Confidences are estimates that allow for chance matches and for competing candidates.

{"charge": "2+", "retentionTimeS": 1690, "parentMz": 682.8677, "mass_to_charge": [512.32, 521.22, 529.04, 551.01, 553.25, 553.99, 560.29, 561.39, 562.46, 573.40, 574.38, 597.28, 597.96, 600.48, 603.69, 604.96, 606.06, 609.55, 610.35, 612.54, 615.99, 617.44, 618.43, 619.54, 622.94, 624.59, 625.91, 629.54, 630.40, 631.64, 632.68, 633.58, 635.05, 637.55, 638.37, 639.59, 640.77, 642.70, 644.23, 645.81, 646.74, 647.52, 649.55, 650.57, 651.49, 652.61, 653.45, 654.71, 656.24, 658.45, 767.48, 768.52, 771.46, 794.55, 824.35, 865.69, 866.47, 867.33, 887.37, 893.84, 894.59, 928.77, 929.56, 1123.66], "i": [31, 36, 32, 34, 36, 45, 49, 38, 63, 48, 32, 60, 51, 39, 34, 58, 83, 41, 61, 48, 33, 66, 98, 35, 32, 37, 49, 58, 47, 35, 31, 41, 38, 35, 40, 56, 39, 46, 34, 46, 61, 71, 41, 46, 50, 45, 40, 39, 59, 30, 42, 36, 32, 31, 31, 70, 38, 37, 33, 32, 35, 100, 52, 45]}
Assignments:
573.40: y_5
767.48: y_6
1123.66: y_9
Leading candidate: IQQEVH[Carbamidomethyl]ANLQK
Posterior probability: 35%
Also possible: something unlisted (confidence 65%)

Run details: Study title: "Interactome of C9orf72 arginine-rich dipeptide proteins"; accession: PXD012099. Taxonomy: Drosophila melanogaster. Sample conditions: material: brain (adult neurons); genotype: elavGS-driven polyGR (90-100 repeats) with GSTAP tag; treatment: bait: polyGR; extract: tandem affinity purification (GSTAP). The digesting enzyme was trypsin. Recorded with CID fragmentation (instrument: LTQ Orbitrap Velos). The fragment scans are low resolution (about ±0.5 m/z).